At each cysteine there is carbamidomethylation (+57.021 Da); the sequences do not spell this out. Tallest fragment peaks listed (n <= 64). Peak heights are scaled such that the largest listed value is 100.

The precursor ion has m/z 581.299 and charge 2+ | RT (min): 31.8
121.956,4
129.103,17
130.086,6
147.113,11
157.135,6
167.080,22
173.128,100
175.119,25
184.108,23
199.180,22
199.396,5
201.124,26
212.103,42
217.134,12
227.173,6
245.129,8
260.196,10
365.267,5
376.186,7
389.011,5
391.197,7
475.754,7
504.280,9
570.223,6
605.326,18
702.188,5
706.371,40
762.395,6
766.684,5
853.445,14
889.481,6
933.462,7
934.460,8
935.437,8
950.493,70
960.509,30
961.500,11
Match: PNPFTTLTDR
Estimated probability: 99%
Other contenders: -
Chemical formula: C51H80N14O17; Explained intensity: 47%; Bonds covered: 7 of 9; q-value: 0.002; Precursor neutral mass: 1160.583 Da; Order taken from the database: P1-N2, T8-D9
Fragment annotation:
| m/z | ion |
|---|---|
| 175.119 | y1 |
| 391.197 | y3 |
| 504.280 | y4 |
| 605.326 | y5 |
| 706.371 | y6 |
| 853.445 | y7 |
| 950.493 | y8 |
| 475.754 | y8++ |
| 212.103 | b2 |
| 933.462 | y8-NH3 |
| 184.108 | a2 |
| 217.134 | int(PF-CO) |
| 245.129 | int(PF) |
| 934.460 | y8-NH3 iso1 |

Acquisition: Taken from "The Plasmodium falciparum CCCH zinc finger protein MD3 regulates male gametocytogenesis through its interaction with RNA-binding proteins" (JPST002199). The digest was prepared with trypsin. The spectra were recorded with HCD fragmentation.